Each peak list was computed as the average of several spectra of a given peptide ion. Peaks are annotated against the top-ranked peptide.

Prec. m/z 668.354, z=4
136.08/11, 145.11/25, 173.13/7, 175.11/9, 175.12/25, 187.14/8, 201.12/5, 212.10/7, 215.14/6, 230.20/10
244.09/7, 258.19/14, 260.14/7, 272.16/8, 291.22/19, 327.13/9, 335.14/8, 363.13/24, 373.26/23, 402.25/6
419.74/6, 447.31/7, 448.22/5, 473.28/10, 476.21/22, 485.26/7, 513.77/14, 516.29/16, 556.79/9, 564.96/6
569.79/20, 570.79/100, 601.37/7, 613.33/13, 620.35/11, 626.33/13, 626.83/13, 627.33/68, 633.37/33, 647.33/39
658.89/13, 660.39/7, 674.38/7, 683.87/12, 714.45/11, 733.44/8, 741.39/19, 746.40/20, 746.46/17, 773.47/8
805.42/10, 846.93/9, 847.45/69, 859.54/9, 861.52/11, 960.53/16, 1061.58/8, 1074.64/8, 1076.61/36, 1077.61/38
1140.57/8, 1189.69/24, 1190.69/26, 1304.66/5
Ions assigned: y(1) 175.12 | y(3) 402.25 | y(4) 516.29 | y(5) 647.33 | y(6) 746.40 | y(7) 847.45 | y(8) 960.53 | y(9) 1061.58 | y(11) 1304.66 | b(5) 2+ 419.74 | b(6) 2+ 485.26 | b(7) 2+ 513.77 | b(8) 1140.57 | b(8) 2+ 570.79 | b(9) 2+ 627.33 | b(10) 2+ 683.87 | b(11) 2+ 741.39 | b(12) 2+ 805.42 | b(13)-H2O 2+ 846.93 | int TV-CO 173.13 | int TI-CO 187.14 | int TV 201.12 | int TI 215.14 | int DQ 244.09 | int YNG 335.14 | immonium Y 136.08 | tag ion 145.11
Leading candidate: [+144.1021]-K[+144.1021]YNGSMGNLIDQTITVMNLNR (0.99)
Modifications: an iTRAQ 4-plex tag on the N-terminus and an iTRAQ 4-plex tag on K1
Formula: C108[13C]6H192N32[15N]2O35S2
Share of listed intensity explained: 51%
Residues the ladder does not order: K1-S5, L19-N20

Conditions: Derived from Plasmodium falciparum. MS/MS fragmentation: HCD.